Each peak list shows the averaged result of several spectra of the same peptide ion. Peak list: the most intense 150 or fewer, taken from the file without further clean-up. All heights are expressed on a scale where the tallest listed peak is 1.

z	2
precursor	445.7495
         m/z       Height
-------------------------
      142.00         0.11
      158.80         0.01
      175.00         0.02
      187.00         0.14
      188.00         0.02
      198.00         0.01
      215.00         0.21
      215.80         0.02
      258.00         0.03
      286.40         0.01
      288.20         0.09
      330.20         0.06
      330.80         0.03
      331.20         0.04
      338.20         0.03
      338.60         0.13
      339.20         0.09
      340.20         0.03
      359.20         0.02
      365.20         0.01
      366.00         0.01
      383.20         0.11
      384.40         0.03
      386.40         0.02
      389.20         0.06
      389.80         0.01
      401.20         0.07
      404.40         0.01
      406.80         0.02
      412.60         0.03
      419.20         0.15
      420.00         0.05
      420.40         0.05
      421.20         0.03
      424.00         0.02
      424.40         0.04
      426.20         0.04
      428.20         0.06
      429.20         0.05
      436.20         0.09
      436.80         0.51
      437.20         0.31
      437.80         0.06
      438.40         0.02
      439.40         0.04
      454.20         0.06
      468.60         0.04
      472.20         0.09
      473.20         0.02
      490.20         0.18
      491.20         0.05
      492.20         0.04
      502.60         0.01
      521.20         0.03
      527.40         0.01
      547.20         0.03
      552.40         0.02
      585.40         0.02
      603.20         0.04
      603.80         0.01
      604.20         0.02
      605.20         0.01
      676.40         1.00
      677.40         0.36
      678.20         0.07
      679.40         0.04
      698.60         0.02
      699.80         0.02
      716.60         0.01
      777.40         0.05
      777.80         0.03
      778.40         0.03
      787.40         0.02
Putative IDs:
1) ITWAMIR [firm]
Modified residues: none | Theoretical neutral mass: 889.4844 Da | Intensity explained: 62% | Order not shown by the fragments: none
Peak identities:
mz,ion
175.00,y1
288.20,y2
419.20,y3
490.20,y4
676.40,y5
338.60,y5++
777.40,y6
389.20,y6++
215.00,b2
472.20,b4
603.20,b5
383.20,b3-H2O
454.20,b4-H2O
187.00,a2
436.80,prec-H2O++
384.40,b3-H2O M+1
491.20,y4 M+1
677.40,y5 M+1

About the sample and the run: The sample was sourced from Danio rerio. Fragmentation type: CID. Low-resolution MS/MS; allow 0.5 m/z on fragment masses.